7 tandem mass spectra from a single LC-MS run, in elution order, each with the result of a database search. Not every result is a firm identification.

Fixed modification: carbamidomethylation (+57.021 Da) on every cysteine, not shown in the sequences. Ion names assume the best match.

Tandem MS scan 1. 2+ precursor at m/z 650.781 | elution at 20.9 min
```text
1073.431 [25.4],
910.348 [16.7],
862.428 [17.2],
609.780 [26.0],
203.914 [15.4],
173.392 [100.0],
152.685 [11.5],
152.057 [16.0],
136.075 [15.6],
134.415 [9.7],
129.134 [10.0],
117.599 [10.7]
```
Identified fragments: y7 (910.348); y8 (1073.431); imm(Y) (136.075)
Rank 1: QVYDQM(ox)M(ox)EPK (possible, 60%)

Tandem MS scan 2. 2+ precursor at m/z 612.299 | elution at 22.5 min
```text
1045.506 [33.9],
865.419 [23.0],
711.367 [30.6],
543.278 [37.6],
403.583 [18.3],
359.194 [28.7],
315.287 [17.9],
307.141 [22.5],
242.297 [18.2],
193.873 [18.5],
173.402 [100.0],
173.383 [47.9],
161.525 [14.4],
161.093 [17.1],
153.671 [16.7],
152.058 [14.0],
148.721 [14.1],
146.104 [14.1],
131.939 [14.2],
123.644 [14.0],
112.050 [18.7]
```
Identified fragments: no assignments
Rank 1: unknown

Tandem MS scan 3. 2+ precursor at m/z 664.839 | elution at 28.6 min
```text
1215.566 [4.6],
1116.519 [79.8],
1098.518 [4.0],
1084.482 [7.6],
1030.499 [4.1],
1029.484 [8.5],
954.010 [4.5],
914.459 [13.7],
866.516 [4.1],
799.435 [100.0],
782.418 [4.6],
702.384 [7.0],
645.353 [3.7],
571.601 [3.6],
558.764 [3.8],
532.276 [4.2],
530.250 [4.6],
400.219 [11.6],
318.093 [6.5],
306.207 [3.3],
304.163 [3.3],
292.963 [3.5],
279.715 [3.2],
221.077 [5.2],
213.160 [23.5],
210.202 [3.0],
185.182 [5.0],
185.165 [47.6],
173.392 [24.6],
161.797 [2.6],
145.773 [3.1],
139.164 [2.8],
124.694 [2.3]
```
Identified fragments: y2 (304.163); y4 (532.276); y5 (645.353); y6 (702.384); y7 (799.435); y7++ (400.219); y8 (914.459); y9 (1029.484); y10 (1116.519); y10++ (558.764); y11 (1215.566); b2 (213.160); b5 (530.250); y7-NH3 (782.418); y10-H2O (1098.518); a2 (185.165); internal SDD (318.093)
Rank 1: LVSDDPGLEVER (confident, 99%)

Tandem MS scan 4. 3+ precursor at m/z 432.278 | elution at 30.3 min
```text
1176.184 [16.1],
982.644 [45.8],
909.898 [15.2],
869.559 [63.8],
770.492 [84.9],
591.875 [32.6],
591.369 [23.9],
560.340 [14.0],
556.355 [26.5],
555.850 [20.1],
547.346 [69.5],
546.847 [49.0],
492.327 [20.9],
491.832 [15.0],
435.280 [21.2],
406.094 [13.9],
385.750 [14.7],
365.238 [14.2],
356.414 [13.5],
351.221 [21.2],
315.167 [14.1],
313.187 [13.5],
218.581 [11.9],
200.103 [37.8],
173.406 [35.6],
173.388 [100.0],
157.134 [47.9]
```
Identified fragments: y5 (556.355); y7 (770.492); y7++ (385.750); y8 (869.559); y8++ (435.280); y9 (982.644); y9++ (491.832); y10++ (555.850); y11++ (591.369); b3 (313.187); y10-H2O++ (546.847); y10-NH3++ (547.346); a2 (157.134); internal AQ (200.103); y11++ isotope (591.875)
Rank 1: LAQLVTIRPGVK (confident, 99%)

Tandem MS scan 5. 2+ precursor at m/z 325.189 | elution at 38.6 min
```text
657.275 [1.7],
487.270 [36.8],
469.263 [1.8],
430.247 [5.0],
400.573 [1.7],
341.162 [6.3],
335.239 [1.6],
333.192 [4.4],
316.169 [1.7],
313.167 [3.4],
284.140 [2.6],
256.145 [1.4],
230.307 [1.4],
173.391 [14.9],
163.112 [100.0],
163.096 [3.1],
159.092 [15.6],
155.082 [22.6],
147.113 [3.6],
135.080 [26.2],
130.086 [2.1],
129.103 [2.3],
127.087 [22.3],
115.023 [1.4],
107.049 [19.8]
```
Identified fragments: no assignments
Rank 1: no peptide assigned

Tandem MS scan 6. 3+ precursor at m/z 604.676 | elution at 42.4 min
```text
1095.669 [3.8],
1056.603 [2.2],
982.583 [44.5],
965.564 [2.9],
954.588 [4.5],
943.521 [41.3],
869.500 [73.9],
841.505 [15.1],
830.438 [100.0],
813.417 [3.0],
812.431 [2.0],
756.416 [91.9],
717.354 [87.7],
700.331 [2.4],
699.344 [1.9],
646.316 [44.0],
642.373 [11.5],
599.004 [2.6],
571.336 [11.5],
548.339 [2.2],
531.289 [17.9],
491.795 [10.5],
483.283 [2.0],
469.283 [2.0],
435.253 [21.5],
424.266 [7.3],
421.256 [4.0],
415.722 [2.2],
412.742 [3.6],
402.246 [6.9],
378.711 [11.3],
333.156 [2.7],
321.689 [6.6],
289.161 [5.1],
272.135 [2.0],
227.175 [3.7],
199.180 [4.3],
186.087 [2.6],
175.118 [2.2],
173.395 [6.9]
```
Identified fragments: y1 (175.118); y2 (289.161); y3 (402.246); y4 (531.289); y5 (646.316); y6 (717.354); y7 (830.438); y7++ (415.722); y8 (943.521); y9 (1056.603); b4 (424.266); b5 (571.336); b6 (642.373); b6++ (321.689); b7 (756.416); b7++ (378.711); b8 (869.500); b8++ (435.253); b9 (982.583); b9++ (491.795); b10 (1095.669); b10++ (548.339); y2-NH3 (272.135); y6-H2O (699.344); y6-NH3 (700.331); y7-H2O (812.431); y7-NH3 (813.417); b9-NH3 (965.564); b9-NH3++ (483.283); a8 (841.505); a9 (954.588); prec-NH3+++ (599.004); internal AN (186.087); internal IL-CO (199.180); internal IL (227.175); internal FAN (333.156)
Rank 1: RGPIFANILLADELNR (confident, 99%)

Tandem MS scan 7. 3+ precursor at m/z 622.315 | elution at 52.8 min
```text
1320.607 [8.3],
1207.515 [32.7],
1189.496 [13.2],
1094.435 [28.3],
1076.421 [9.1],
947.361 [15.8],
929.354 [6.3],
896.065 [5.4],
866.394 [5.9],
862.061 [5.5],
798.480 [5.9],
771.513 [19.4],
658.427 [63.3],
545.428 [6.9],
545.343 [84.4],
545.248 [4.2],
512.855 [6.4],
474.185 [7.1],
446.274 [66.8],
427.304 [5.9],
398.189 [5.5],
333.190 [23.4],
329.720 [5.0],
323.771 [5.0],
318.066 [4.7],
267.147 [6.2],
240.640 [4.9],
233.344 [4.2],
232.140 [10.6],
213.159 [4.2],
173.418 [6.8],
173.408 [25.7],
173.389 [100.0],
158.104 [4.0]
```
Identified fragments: y2 (232.140); y3 (333.190); y4 (446.274); y5 (545.343); y6 (658.427); y6++ (329.720); y7 (771.513); b5 (474.185); b10 (947.361); b11 (1094.435); b12 (1207.515); b13 (1320.607); b10-H2O (929.354); b11-H2O (1076.421); b12-H2O (1189.496); internal IV (213.159)
Rank 1: GGPMMASADEFLIVLTGR (probable, 90%)

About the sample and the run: Origin (species): Ferrimicrobium acidiphilum DSM 19497. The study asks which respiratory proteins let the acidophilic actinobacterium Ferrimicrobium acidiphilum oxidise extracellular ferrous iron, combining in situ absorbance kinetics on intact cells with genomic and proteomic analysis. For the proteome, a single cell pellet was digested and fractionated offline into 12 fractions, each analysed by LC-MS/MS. Experimental condition: run type: fraction series; strain: DSM 19497; material: cells; fraction: basic reverse phase fraction 03. Proteins were proteolysed with trypsin. Data were collected with HCD fragmentation on Orbitrap Fusion.